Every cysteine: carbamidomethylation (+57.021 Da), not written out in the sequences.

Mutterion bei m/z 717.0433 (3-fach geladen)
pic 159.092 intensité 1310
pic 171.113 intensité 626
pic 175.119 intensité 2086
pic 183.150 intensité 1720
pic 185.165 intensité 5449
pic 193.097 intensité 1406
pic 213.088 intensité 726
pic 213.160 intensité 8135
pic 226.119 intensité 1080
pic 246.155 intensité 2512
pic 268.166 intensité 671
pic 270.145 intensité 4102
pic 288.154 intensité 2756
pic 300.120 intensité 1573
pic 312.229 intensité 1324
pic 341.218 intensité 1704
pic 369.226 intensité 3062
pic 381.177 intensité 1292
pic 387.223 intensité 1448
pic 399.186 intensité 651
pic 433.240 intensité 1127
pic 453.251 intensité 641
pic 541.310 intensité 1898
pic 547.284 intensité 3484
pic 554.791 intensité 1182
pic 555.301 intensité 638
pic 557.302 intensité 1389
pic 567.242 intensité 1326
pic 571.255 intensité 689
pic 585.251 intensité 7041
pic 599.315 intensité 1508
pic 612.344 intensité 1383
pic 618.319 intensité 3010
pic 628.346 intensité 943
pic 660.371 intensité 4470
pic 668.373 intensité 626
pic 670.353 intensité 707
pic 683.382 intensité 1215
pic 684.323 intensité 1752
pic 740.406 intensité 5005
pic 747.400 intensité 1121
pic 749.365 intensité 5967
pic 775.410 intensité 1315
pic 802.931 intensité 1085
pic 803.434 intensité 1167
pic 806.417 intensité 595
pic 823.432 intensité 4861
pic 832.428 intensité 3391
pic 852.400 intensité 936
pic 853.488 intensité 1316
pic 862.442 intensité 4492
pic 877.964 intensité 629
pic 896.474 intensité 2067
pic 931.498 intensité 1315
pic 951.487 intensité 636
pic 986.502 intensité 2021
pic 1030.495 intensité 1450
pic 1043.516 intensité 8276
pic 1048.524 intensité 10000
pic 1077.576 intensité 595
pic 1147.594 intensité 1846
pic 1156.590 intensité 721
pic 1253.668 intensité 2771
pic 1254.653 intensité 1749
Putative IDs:
1) IVVPDSVADPLGYYLNNTAK - confident
Modifications: none; Precursor mass error: -1.0 ppm; Explained intensity: 40%; Bond coverage: 10 of 19; Source protein: UDP-glucose 4-epimerase (galE, A0ABX6ELG7); Residues: 78-97; Measured neutral mass: 2148.108 Da; Residues whose order the peaks leave open: I1-V2, P4-D9, N17-K20
Fragment ions: y9 (1043.516) | b2 (213.160) | int(PDSVAD) (585.251) | a2 (185.165) | y7 (823.432) | y6 (660.371) | y5 (547.284) | y11-H2O²⁺ (618.319) | y11 (1253.668) | b9 (896.474) | y8 (986.502) | int(PDS) (300.120) | b3 (312.229) | y4 (433.240) | y10 (1156.590) | int(PLG) (268.166) | int(VPDS) (399.186)

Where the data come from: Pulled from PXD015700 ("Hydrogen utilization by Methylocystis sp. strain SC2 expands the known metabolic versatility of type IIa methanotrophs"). Species sampled: Methylocystis hydrogenophila. Sample details: strain: SC2; material: cells. enzyme=trypsin. Source instrument: Q Exactive.